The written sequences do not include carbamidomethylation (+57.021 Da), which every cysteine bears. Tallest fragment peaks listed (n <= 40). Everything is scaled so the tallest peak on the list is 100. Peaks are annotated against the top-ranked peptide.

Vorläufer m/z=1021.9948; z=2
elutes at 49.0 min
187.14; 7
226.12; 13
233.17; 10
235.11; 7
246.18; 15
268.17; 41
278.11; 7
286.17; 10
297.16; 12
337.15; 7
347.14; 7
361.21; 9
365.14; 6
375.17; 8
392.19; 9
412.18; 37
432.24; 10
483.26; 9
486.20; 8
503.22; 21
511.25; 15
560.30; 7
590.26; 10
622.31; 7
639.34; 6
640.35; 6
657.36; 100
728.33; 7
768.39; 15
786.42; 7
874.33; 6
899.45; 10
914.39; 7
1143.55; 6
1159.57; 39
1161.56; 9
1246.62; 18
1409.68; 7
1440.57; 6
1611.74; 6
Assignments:
| m/z | ion |
|---|---|
| 246.18 | y2 |
| 361.21 | y3 |
| 432.24 | y4 |
| 560.30 | y5 |
| 657.36 | y6 |
| 899.45 | y8 |
| 1159.57 | y10 |
| 1246.62 | y11 |
| 1409.68 | y12 |
| 286.17 | b3 |
| 1611.74 | b14 |
| 639.34 | y6-H2O |
| 768.39 | y7-NH3 |
| 268.17 | b3-H2O |
| 226.12 | internal QP |
| 235.11 | internal FS |
| 278.11 | internal NY |
| 297.16 | internal PQA |
| 347.14 | internal SNY-H2O |
| 365.14 | internal SNY |
| 375.17 | internal PYN |
| 412.18 | internal PQAD |
| 503.22 | internal PYNQ |
| 511.25 | internal PQADV |
| 728.33 | internal PYNQPQ |
Matches: {"ATIFSNYSPYNQPQADVK": "99%"}
Mods: none; Calculated mass: 2041.9745 Da; Mass error: +0.3 ppm; Matched intensity: 79%; Bond coverage: 10 of 17; Protein: Ferredoxin--NADP reductase (MMYC01_205425, A0A175W331); Organism: Madurella mycetomatis; Neutral mass: 2041.975 Da; Order not fixed by the main ion series: A1-I3, F4-N6, P9-Y10, N11-Q12, V17-K18

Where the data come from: The sample comes from Madurella mycetomatis. Sample conditions: strain: MM55; material: mycelia; treatment: iron limitation; time: 7 days; medium: iron-deplete yeast nitrogen base with glucose and glutamine, pH 6.5; extract: SDS lysate, FASP tryptic digest. Digestion of the proteins employed trypsin. Instrument: Q Exactive; fragmentation: HCD.